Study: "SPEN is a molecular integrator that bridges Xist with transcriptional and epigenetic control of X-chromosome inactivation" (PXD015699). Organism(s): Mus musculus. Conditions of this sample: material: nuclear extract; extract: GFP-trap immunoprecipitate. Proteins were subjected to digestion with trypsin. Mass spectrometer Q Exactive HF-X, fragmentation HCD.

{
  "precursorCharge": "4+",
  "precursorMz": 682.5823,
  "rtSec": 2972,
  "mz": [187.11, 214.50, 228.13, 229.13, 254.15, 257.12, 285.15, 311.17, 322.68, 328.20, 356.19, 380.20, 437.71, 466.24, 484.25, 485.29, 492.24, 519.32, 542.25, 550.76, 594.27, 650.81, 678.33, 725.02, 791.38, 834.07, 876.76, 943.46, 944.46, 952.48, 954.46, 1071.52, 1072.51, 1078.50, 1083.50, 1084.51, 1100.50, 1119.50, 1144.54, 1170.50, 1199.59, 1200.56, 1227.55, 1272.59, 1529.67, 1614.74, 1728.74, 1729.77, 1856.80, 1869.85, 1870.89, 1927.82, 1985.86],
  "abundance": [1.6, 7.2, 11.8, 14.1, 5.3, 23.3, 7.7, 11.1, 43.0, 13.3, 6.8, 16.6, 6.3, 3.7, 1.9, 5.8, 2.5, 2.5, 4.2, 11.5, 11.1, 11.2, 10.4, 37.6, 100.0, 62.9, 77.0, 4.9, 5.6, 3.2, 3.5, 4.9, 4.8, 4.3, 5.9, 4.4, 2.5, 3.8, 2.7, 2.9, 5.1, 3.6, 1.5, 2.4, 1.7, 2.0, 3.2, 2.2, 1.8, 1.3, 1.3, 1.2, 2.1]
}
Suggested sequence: VGAGAGAAPFREVDEISPEDDQRANR 90%
Molecular formula: C113H179N37O42; Intensity explained: 79%; Backbone bonds with an ion: 12 of 25; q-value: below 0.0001; Protein match: RNA-binding protein 15 (Rbm15, Q0VBL3); Residues: 348-373; Taxon: Mus musculus; Measured neutral mass: 2726.300 Da
Fragment ions:
791.38  y21+++
876.76  y25+++
834.07  y23+++
322.68  y5++
725.02  y18+++
257.12  int(GAGA)
380.20  y6++
328.20  a5+
228.13  b3+
550.76  y9++
650.81  y11++
594.27  y10++
678.33  p-NH3++++
285.15  b4+
356.19  b5+
437.71  y7++
1078.50  y18-NH3++
542.25  y9-NH3++
466.24  b7-H2O+
1170.50  y10-NH3+
1100.50  y9+
484.25  b7+